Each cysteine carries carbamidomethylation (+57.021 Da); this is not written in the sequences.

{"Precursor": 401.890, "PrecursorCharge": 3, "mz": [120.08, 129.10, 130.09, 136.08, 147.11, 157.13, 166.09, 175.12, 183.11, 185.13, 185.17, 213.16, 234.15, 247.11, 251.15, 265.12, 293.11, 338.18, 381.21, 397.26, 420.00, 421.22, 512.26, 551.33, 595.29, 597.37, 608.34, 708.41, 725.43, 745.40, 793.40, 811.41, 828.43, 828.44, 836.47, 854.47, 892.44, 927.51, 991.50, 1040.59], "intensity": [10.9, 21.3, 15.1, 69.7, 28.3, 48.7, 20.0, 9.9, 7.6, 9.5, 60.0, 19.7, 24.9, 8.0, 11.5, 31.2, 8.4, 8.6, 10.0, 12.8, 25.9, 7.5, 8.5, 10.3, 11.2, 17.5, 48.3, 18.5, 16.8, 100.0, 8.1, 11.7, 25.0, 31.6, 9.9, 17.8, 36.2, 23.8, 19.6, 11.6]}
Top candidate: VLVM[Oxidation]HGGLFSK
Estimated confidence: very strong
Monoisotopic mass: 1202.6482 Da
Matched intensity: 54%
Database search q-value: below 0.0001
Observed mass: 1202.648 Da
Residues whose order the peaks leave open: V1-L2, G7-L8
Peak assignments: y7 at 745.40, a2 at 185.17, y6 at 608.34, y8 at 892.44, y8-CH4SO at 828.44, y1 at 147.11, y2 at 234.15, y9-CH4SO at 927.51, y1-H2O at 129.10, b2 at 213.16, y9 at 991.50, y1-NH3 at 130.09, y10-CH4SO at 1040.59, Imm-F at 120.08, y5 at 551.33, y3 at 381.21, int. VM[Oxidation] at 247.11

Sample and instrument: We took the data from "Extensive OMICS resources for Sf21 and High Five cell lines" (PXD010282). Organisms in this study: Spodoptera frugiperda and Trichoplusia ni. Conditions of this sample: strain: High Five; material: cells; extract: tryptic peptides, high pH reversed-phase prefractionated; method: MaxQuant Andromeda peak list, HCD FTMS. The protease used was trypsin. Fragments with a clear isotope pattern were recalculated as singly charged ions.